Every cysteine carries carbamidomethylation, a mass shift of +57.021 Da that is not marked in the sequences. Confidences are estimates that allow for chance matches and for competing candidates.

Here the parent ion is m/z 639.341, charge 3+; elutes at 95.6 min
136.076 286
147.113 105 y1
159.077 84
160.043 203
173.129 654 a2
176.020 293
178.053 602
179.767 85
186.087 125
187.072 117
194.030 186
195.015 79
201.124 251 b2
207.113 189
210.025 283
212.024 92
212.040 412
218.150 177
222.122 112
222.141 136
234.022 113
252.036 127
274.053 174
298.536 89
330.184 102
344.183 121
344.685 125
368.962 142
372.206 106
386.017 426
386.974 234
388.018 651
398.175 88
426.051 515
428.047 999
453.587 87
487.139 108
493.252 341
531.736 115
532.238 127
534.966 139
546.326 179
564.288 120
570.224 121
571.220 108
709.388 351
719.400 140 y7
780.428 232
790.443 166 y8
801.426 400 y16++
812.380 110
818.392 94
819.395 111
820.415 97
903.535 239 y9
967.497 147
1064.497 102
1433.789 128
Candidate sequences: {"SINPADTSQVIANASKATK": "90%"}
PTMs: none
Monoisotopic mass: 1915.0011 Da
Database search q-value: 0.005
Source protein: 1-pyrroline-5-carboxylate dehydrogenase (rocA, P63939)
Residues: 54-72
Organism: Staphylococcus aureus
Probable co-eluting peptide: AGLHNPPMEDAAYTNIAK (3+, m/z 638.31): y2 218.15, b5 493.25, y5 546.33, y6 709.39, y7 780.43

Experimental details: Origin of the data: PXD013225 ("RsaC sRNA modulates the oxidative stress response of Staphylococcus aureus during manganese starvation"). Sample organism: Staphylococcus aureus. Protein cleavage by trypsin.